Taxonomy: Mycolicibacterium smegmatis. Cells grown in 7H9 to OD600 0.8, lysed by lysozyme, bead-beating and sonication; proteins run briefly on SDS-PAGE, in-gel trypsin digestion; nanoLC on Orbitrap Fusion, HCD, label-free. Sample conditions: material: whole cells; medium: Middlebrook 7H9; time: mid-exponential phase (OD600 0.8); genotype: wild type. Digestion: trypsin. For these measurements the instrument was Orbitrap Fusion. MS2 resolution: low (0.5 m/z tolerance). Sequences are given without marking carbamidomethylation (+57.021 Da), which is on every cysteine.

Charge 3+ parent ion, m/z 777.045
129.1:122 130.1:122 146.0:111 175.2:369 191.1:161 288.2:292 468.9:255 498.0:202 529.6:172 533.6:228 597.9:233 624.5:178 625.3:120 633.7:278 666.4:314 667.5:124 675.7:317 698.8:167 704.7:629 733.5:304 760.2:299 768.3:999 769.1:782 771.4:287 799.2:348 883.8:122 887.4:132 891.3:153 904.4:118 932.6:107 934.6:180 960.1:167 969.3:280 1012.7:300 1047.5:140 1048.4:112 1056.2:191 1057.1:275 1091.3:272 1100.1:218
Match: MSSSGGGGIGFGSPRPSPNRPGGGR
Assignment confidence: probable, 90%
Modified residues: none
Calculated mass: 2328.1142 Da
Intensity explained: 38%
Backbone bonds with an ion: 8 of 24
Source protein: ATP-dependent DNA helicase (pcrA, A0R3N3)
Location: 702-726
Organism: Mycolicibacterium smegmatis
Precursor neutral mass: 2328.113 Da
Stretches of unproven order: G8-S13, P14-S17, P18-G24
Interpreted peaks:
- 175.2: y1+
- 191.1: a2+
- 288.2: b3-H2O+
- 624.5: y12++
- 675.7: y22+++
- 704.7: y23+++
- 733.5: y24+++
- 760.2: b17++
- 771.4: p-H2O+++
- 883.8: y18++
- 960.1: y21-H2O++
- 969.3: y21++
- 1012.7: y22++
- 1056.2: y23++